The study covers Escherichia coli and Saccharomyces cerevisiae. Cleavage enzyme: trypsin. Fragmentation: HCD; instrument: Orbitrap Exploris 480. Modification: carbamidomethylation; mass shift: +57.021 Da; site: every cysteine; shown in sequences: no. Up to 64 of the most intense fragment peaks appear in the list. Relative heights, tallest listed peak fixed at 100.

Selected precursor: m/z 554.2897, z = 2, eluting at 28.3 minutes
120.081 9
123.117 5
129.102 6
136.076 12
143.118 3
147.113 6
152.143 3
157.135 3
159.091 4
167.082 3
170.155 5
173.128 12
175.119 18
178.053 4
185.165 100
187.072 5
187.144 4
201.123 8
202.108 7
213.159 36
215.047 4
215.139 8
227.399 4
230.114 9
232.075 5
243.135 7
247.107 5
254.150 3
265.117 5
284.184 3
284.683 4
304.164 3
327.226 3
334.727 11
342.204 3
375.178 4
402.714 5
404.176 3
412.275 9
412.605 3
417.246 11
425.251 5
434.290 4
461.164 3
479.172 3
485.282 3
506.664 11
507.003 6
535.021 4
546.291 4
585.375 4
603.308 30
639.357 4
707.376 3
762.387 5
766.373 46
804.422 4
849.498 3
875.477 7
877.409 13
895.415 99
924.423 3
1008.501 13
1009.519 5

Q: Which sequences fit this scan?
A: VIEYGELER 0.99

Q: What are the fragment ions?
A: {"136.08": "imm(Y)", "175.12": "y1", "185.17": "a2", "187.07": "internal-GE", "213.16": "b2", "215.14": "internal-IE-CO", "243.14": "internal-IE", "304.16": "y2", "342.20": "b3", "375.18": "y6-NH3^2+", "417.25": "y3", "546.29": "y4", "603.31": "y5", "766.37": "y6", "804.42": "b7", "877.41": "y7-H2O", "895.42": "y7", "1008.50": "y8"}